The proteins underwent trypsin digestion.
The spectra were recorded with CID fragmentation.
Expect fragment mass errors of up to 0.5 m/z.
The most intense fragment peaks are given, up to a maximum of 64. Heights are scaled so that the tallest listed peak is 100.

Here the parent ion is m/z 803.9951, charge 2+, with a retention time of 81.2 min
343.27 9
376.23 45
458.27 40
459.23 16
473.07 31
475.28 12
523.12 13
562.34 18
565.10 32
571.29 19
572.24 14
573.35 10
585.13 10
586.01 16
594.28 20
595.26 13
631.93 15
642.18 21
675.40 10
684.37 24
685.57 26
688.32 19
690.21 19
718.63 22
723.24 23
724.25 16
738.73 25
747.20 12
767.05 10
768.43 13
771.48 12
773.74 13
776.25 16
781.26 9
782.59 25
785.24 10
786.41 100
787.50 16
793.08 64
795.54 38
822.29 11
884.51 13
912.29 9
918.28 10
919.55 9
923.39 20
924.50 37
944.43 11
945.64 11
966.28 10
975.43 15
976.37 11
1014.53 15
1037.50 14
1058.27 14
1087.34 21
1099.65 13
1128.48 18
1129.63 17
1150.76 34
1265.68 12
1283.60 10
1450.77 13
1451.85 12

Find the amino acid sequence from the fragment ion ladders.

Precursor at m/z 803.9951 and 2+, hence neutral mass 1605.976 Da.

The y ions, taken from the C-terminus, build up from water plus a proton (19.018):
y1 376.23: +357.21 = K(+229.16)
y2 523.12: +146.89 = F
y3 594.28: +71.16 = A
y4 723.24: +128.96 = E
y5 822.29: +99.05 = V
y6 923.39: +101.10 = T
Delta (MH+ - last y): 683.59 = a gap that may be K(+229.16) + P, after taking off the terminal +229.16 (this step gives no order)

b series, reading in from the N-terminus, initial value a proton (1.007):
b1 343.27: +342.26 = L/I with the terminal +229.16
b2 458.27: +115.00 = D
b3 571.29: +113.02 = L/I
b4 684.37: +113.08 = L/I
b6 884.51: +200.14 = a gap that may be A + E, or L/I + S, or T + V (this step gives no order)

The match is the peptide [+229.1629]-LDLITVEAFK[+229.1629]. Its calculated mass is 1605.975 Da. Telling L from I takes more than these masses.

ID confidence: 99%
Annotation: b_1 343.27; y_1 376.23; b_2 458.27; b_2 iso1 459.23; y_2 523.12; b_3 571.29; y_3 594.28; b_4 684.37; y_4 723.24; y_5 822.29; b_6 884.51; y_6 923.39